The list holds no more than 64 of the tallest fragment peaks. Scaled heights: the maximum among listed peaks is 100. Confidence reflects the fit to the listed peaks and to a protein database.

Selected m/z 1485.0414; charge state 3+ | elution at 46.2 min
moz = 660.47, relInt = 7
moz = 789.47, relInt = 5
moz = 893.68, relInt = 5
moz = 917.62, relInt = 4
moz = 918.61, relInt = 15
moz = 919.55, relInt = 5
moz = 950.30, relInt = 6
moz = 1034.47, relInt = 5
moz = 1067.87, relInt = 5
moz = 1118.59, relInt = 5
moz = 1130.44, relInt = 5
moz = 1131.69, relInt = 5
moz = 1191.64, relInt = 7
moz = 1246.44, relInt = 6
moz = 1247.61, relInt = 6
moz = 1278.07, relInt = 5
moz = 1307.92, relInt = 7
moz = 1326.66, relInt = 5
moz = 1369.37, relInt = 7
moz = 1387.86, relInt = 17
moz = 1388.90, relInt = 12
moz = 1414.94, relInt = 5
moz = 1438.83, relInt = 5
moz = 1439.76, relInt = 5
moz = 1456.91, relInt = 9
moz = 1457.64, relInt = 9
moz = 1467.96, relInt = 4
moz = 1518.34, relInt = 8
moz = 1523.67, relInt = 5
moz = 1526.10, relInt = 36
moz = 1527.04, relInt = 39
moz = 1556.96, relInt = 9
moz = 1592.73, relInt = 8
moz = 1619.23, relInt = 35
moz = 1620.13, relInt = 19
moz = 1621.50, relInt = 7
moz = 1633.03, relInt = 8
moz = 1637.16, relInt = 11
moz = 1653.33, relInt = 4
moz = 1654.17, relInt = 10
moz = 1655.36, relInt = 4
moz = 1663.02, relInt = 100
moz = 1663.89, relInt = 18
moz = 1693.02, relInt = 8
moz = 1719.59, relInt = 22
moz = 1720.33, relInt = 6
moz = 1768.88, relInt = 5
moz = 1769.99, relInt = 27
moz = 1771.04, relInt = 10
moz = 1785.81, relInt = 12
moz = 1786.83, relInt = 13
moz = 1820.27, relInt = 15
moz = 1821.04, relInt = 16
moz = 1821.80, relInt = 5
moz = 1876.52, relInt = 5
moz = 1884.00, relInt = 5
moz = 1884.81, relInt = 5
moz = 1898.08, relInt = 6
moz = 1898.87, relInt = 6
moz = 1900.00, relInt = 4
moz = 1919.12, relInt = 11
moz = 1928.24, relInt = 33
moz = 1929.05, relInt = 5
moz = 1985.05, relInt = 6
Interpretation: TGQEALSQTTISWAPFQDTSEYIISC[+71.0371]HPVGTDEEPLQFR
ID confidence: 40%
Annotated peaks: 660.47 -> y5 | 789.47 -> y6 | 893.68 -> y15++ | 918.61 -> y7 | 919.55 -> y7 iso1 | 950.30 -> y16++ | 1191.64 -> y10 | 1369.37 -> b25-H2O++ | 1387.86 -> y12 | 1388.90 -> y12 iso1 | 1526.10 -> y26++ | 1619.23 -> y27++ | 1653.33 -> y28-H2O++ | 1785.81 -> y15 | 1786.83 -> y15 iso1 | 1820.27 -> y31++ | 1884.00 -> y32++

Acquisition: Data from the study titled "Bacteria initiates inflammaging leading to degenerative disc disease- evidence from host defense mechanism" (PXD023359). The sample was sourced from Homo sapiens. Sample conditions: clinical group: herniated disc. The protein sample was treated with trypsin for digestion. Acquisition: CID on LTQ Orbitrap Velos. Fragment m/z values are accurate only to about 0.5.